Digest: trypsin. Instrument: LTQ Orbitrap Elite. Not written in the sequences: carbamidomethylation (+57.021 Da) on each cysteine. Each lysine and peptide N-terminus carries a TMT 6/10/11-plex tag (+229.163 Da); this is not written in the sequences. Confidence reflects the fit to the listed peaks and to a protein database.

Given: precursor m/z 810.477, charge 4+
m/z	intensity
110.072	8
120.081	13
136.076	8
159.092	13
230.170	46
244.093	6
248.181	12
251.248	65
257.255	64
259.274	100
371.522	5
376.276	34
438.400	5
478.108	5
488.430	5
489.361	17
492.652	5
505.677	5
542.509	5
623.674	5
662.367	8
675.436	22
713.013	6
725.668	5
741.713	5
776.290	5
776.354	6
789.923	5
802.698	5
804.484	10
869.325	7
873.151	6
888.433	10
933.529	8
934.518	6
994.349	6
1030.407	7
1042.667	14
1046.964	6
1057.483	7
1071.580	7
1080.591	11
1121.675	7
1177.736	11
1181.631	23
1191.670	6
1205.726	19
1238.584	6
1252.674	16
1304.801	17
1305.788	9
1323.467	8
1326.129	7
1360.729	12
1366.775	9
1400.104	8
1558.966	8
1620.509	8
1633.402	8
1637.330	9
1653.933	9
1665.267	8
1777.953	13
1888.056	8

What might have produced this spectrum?
KVLNEYVPDKLATFEEWLK, 99%

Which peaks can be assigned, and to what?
{"230.170": "cleaved tag", "376.276": "y1", "1181.631": "y7", "675.436": "y3", "1205.726": "b6", "1304.801": "b7", "489.361": "y2", "1252.674": "y8", "1042.667": "b5", "120.081": "immonium F", "159.092": "immonium W", "1080.591": "y6", "1177.736": "a6", "804.484": "y4", "1366.775": "b17-H2O²⁺", "136.076": "immonium Y", "933.529": "y5"}

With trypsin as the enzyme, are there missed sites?
The missed-cleavage count is 2, with no cut after K1 and K10.

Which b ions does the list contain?
b5, b6 and b7.